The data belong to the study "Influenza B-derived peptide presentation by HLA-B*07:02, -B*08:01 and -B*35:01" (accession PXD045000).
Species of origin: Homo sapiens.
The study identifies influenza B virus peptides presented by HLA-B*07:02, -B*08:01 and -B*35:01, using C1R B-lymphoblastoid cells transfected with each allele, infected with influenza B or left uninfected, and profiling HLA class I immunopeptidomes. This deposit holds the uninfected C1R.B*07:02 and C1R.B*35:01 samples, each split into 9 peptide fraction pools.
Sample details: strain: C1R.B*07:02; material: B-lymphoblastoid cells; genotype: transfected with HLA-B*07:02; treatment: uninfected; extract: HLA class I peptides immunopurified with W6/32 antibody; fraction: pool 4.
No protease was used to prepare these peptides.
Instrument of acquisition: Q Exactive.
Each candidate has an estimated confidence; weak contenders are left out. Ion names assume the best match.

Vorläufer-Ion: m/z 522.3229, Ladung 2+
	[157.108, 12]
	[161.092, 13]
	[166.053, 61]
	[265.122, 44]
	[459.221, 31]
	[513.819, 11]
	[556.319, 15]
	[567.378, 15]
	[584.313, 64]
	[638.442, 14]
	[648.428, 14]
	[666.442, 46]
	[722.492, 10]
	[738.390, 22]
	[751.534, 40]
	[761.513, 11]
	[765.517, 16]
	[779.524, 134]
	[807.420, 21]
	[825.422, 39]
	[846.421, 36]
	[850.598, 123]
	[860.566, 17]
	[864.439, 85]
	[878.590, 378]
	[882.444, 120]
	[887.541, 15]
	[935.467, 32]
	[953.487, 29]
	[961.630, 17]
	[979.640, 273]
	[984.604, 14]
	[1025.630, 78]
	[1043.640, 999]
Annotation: y1 at 166.053; y2 at 265.122; b5 at 567.378; a6 at 638.442; b6-18 at 648.428; b6 at 666.442; a7 at 751.534; b7-18 at 761.513; b7 at 779.524; a8 at 850.598; b8 at 878.590; y8 at 887.541; p at 1043.640
Call: RPGKKVLVM[+15.9949] [firm, 99%]
Mods: oxidation on M9
Chemical formula: C46H86N14O11S
Calculated mass: 1042.6321 Da
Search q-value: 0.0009
Protein's organism: Homo sapiens
Precursor neutral mass: 1042.631 Da
Order not shown by the fragments: P2-K5